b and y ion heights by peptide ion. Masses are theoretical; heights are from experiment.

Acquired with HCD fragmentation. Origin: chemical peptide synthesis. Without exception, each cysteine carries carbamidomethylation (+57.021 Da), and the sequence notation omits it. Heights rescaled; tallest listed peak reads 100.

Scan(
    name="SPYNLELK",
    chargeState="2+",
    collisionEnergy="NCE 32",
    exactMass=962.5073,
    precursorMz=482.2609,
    masses=[147.113, 185.092, 260.197, 348.155, 389.239, 438.745, 462.198, 502.324, 575.282, 616.366, 704.325, 779.430, 876.483],
    heights=[27, 30, 49, 6, 13, 99, 6, 19, 4, 57, 4, 100, 12],
    annotation=["y1+", "b2+", "y2+", "b3+", "y3+", "y7++", "b4+", "y4+", "b5+", "y5+", "b6+", "y6+", "y7+"]
)

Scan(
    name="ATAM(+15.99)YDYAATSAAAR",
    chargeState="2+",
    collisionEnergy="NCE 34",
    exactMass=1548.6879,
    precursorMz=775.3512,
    masses=[173.092, 175.119, 244.129, 246.156, 317.193, 388.230, 391.165, 475.262, 554.228, 576.310, 647.347, 669.255, 718.384, 832.318, 881.448, 903.355, 996.474, 1159.538, 1306.573, 1377.610],
    heights=[11, 20, 18, 8, 10, 12, 24, 24, 3, 42, 78, 5, 100, 2, 96, 1, 88, 90, 5, 2],
    annotation=["b2+", "y1+", "b3+", "y2+", "y3+", "y4+", "b4+", "y5+", "b5+", "y6+", "y7+", "b6+", "y8+", "b7+", "y9+", "b8+", "y10+", "y11+", "y12+", "y13+"]
)

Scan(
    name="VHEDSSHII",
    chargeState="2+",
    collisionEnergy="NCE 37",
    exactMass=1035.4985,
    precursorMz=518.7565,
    masses=[132.102, 237.135, 245.186, 366.177, 382.245, 396.667, 469.222, 481.204, 556.309, 568.236, 655.268, 671.336, 792.327, 800.378],
    heights=[8, 100, 18, 21, 10, 28, 15, 14, 5, 10, 37, 7, 16, 18],
    annotation=["y1+", "b2+", "y2+", "b3+", "y3+", "b7++", "y8++", "b4+", "y5+", "b5+", "b6+", "y6+", "b7+", "y7+"]
)

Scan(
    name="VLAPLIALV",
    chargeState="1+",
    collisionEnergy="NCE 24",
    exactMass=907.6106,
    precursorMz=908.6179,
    masses=[284.197, 381.250, 415.292, 494.334, 607.418, 625.428, 678.455, 696.465, 791.539],
    heights=[3, 4, 4, 29, 100, 90, 99, 26, 93],
    annotation=["b3+", "b4+", "y4+", "b5+", "b6+", "y6+", "b7+", "y7+", "b8+"]
)

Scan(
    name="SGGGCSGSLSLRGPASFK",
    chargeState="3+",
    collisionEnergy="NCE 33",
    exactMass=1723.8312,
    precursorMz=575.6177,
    masses=[145.061, 147.113, 202.082, 259.104, 294.181, 381.213, 419.134, 481.775, 549.303, 581.833, 606.325, 610.343, 653.859, 733.875, 762.385, 790.896, 819.407, 875.510, 962.542, 1075.626, 1219.679, 1306.711],
    heights=[34, 38, 17, 8, 15, 9, 4, 7, 4, 11, 10, 61, 100, 31, 27, 29, 10, 4, 15, 6, 5, 5],
    annotation=["b2+", "y1+", "b3+", "b4+", "y2+", "y3+", "b5+", "y9++", "y5+", "y11++", "y6+", "y12++", "y13++", "y14++", "y15++", "y16++", "y17++", "y8+", "y9+", "y10+", "y12+", "y13+"]
)

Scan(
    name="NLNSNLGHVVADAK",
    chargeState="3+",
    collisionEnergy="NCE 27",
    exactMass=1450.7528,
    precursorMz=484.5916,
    masses=[147.113, 218.150, 228.134, 333.177, 342.177, 370.208, 398.719, 404.214, 429.209, 455.261, 475.246, 503.282, 512.283, 555.799, 602.351, 612.820, 617.812, 669.362, 739.410, 796.431, 909.515, 1023.558],
    heights=[8, 52, 25, 4, 3, 3, 10, 9, 4, 7, 2, 11, 9, 34, 9, 100, 5, 11, 6, 25, 6, 4],
    annotation=["y1+", "y2+", "b2+", "y3+", "b3+", "y7++", "y8++", "y4+", "b4+", "y9++", "b9++", "y5+", "y10++", "y11++", "y6+", "y12++", "b12++", "y13++", "y7+", "y8+", "y9+", "y10+"]
)

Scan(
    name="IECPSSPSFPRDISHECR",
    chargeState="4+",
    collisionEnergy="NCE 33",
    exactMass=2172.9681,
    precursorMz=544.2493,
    masses=[175.119, 230.099, 243.134, 301.129, 335.150, 401.187, 403.165, 464.192, 500.905, 529.916, 558.927, 585.278, 591.278, 601.251, 644.621, 658.812, 688.283, 702.328, 750.854, 794.370, 801.367, 837.886, 886.413, 916.394],
    heights=[7, 3, 34, 4, 17, 3, 14, 4, 33, 7, 1, 14, 32, 3, 9, 13, 3, 27, 100, 59, 6, 97, 40, 1],
    annotation=["y1+", "y5+++", "b2+", "y4++", "y2+", "y6++", "b3+", "y3+", "y12+++", "y13+++", "y14+++", "y9++", "y15+++", "y4+", "y16+++", "y10++", "y5+", "y11++", "y12++", "y13++", "y6+", "y14++", "y15++", "y7+"]
)

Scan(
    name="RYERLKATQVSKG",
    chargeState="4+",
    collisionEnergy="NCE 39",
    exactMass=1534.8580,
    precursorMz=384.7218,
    masses=[195.621, 204.134, 240.138, 291.166, 303.161, 306.515, 320.172, 340.198, 359.703, 382.884, 390.235, 423.751, 449.214, 459.269, 509.793, 573.823, 605.315, 690.386, 718.399],
    heights=[2, 48, 2, 65, 100, 5, 13, 6, 45, 2, 20, 65, 25, 14, 14, 23, 3, 6, 12],
    annotation=["y4++", "y2+", "b5+++", "y3+", "b4++", "b7+++", "b2+", "b8+++", "b5++", "b9+++", "y4+", "b6++", "b3+", "b7++", "b8++", "b9++", "b4+", "y12++", "b5+"]
)

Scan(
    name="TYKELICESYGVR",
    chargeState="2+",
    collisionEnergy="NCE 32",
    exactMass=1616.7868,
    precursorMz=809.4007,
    masses=[175.119, 265.118, 331.209, 393.213, 494.272, 522.256, 581.304, 635.340, 677.345, 710.347, 748.424, 758.877, 870.377, 983.461, 1096.546, 1124.529, 1225.588, 1353.683],
    heights=[13, 9, 8, 8, 8, 39, 23, 22, 56, 18, 9, 7, 100, 89, 94, 2, 98, 28],
    annotation=["y1+", "b2+", "y3+", "b3+", "y4+", "b4+", "y5+", "b5+", "y11++", "y6+", "b6+", "y12++", "y7+", "y8+", "y9+", "b9+", "y10+", "y11+"]
)